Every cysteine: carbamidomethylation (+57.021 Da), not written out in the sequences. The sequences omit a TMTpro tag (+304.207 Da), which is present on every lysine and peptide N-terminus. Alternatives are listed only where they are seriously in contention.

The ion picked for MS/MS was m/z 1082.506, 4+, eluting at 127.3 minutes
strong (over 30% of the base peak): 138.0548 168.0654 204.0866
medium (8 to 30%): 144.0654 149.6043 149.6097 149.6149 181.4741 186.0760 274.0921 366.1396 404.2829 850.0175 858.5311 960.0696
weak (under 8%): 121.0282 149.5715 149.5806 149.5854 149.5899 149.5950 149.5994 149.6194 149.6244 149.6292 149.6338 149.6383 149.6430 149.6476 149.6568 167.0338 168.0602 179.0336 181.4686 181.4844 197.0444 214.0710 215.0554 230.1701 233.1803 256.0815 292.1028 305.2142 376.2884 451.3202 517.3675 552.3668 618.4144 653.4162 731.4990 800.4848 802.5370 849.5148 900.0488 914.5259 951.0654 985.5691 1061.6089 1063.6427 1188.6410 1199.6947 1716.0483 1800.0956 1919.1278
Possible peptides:
#1 VLTLAN[Glycan:HexNAc6Hex5NeuAc2]FTTK (high, 90%)
Elemental formula: C167[13C]14H298N22[15N]4O92
Intensity explained: 69%
Bond coverage: 9 of 9
Source protein: Thy-1 membrane glycoprotein (Thy1, P01831)
Position in protein: 89-98
Neutral mass: 4325.995 Da
Interpreted peaks: 138.05 is HexNAc fragment oxonium, 144.07 is HexNAc fragment oxonium, 168.07 is HexNAc-2H2O oxonium, 186.08 is HexNAc-H2O oxonium, 204.09 is HexNAc oxonium, 274.09 is NeuAc-H2O oxonium, 292.10 is NeuAc oxonium, 305.21 is intact tag, 366.14 is HexHexNAc oxonium, 376.29 is a1+, 404.28 is b1+, 451.32 is y1+, 517.37 is b2+, 552.37 is y2+, 618.41 is b3+, 653.42 is y3+, 731.50 is b4+, 800.48 is y4+, 802.54 is b5+, 858.53 is Y0++, 914.53 is y5+, 960.07 is Y1++, 985.57 is y6+, 1061.61 is Y2++, 1063.64 is b7+, 1199.69 is y8+, 1716.05 is Y0+, 1919.13 is Y1+

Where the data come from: Species listed for the study: Homo sapiens and Mus musculus. Sample conditions: run type: fraction series; material: hippocampus; tmt channels: wild type and Crbn knockout mice (4 each); fraction: 4. The proteins underwent trypsin digestion. Acquisition details: instrument Orbitrap Eclipse, fragmentation HCD.